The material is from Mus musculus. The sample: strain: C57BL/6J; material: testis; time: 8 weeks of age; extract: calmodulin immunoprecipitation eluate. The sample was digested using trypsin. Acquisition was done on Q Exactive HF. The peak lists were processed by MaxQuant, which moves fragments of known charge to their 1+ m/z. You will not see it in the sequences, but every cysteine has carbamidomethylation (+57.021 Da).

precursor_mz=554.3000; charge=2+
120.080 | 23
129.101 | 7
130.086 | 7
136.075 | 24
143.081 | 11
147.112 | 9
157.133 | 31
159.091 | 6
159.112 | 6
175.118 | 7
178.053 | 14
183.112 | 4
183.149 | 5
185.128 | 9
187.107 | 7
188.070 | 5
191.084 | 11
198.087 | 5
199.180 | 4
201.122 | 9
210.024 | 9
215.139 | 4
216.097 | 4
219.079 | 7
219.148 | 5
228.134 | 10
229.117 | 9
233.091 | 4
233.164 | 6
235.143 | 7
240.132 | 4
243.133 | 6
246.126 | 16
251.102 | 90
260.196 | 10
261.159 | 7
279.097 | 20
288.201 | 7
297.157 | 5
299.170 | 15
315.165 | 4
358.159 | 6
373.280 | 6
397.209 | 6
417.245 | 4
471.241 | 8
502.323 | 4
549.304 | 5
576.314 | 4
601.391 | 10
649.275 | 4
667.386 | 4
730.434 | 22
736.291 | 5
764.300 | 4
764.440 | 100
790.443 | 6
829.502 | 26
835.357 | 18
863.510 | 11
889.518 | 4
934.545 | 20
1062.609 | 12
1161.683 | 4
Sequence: DYVEVELLK
ID confidence: 99%
Next best: none
Modifications: none
Share of listed intensity explained: 33%
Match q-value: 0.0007
Protein: Tektin-4 (Tekt4, Q149S1)
Species: Mus musculus
Residues whose order the peaks leave open: D1-Y2
Labelled peaks: 147.112 -> y1 | 260.196 -> y2 | 373.280 -> y3 | 502.323 -> y4 | 601.391 -> y5 | 730.434 -> y6 | 829.502 -> y7 | 279.097 -> b2 | 129.101 -> y1-H2O | 130.086 -> y1-NH3 | 251.102 -> a2 | 358.159 -> internal EVE | 471.241 -> internal EVEL | 136.075 -> imm(Y)